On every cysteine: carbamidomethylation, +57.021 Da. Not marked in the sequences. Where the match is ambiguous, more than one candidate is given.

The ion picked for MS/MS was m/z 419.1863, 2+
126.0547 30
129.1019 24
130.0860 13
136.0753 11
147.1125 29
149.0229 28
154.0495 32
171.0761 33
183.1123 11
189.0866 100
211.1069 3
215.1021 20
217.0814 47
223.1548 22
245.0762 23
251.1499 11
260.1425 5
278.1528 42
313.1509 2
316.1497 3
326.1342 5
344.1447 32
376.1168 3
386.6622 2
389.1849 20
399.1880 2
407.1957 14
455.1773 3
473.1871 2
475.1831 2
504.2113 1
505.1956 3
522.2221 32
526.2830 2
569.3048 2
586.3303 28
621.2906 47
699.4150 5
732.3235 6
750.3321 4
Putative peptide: SEVDEMK - high
Chemical formula: C33H56N8O15S
Calculated mass: 836.3586 Da
Intensity explained: 68%
Bond coverage: 6 of 6
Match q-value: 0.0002
What each peak is: {"y1-H2O": 129.1019, "y1-NH3": 130.0860, "y1": 147.1125, "a2": 189.0866, "internal VD": 215.1021, "b2": 217.0814, "internal DE": 245.0762, "y2-H2O": 260.1425, "y2": 278.1528, "b3": 316.1497, "internal EVD-H2O": 326.1342, "internal EVD": 344.1447, "internal DEM": 376.1168, "y3-H2O": 389.1849, "y3": 407.1957, "internal EVDE": 473.1871, "internal VDEM": 475.1831, "y4-H2O": 504.2113, "y4-NH3": 505.1956, "y4": 522.2221, "y5": 621.2906, "y6-H2O": 732.3235, "y6": 750.3321}

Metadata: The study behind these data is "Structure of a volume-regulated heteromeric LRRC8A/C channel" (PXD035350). Organisms in this study: Homo sapiens and Mus musculus. Enzyme used for proteolysis: trypsin. Run on Orbitrap Exploris 480.